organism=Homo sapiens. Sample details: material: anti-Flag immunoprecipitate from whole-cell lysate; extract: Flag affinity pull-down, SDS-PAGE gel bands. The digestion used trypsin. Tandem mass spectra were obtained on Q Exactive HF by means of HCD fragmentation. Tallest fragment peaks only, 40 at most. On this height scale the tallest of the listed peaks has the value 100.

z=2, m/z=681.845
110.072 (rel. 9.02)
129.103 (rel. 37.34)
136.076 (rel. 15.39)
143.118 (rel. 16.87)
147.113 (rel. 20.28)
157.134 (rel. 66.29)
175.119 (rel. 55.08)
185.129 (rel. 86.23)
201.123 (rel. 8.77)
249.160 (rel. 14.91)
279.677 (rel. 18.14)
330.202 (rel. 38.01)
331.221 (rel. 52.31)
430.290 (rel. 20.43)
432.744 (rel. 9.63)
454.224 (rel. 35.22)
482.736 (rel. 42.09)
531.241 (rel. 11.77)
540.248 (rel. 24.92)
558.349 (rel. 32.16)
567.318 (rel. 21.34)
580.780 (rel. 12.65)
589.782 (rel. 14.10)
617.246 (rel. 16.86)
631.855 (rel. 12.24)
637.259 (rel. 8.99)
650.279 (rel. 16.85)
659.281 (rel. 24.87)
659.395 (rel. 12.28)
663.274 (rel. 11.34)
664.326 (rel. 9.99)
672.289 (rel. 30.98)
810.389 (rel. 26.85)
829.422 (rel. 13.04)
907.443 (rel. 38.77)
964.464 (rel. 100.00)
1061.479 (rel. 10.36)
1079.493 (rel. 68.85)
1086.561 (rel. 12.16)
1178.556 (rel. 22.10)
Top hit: ALVDGPC[Trioxidation]TQVRR
Certainty: strong, 90%
Could also be: none
PTMs: trioxidation on C7
Theoretical neutral mass: 1361.6721 Da
Bond coverage: 10 of 11
From protein: Large ribosomal subunit protein eL14 (RPL14, P50914)
Location: 36-47
Organism: Homo sapiens
Measured neutral mass: 1361.675 Da
Stretches of unproven order: A1-L2
Fragment ions: 175.119 -> y1 | 331.221 -> y2 | 430.290 -> y3 | 558.349 -> y4 | 659.395 -> y5 | 810.389 -> y6 | 907.443 -> y7 | 454.224 -> y7²⁺ | 964.464 -> y8 | 482.736 -> y8²⁺ | 1079.493 -> y9 | 540.248 -> y9²⁺ | 1178.556 -> y10 | 589.782 -> y10²⁺ | 185.129 -> b2 | 1061.479 -> y9-H2O | 531.241 -> y9-H2O²⁺ | 580.780 -> y10-H2O²⁺ | 157.134 -> a2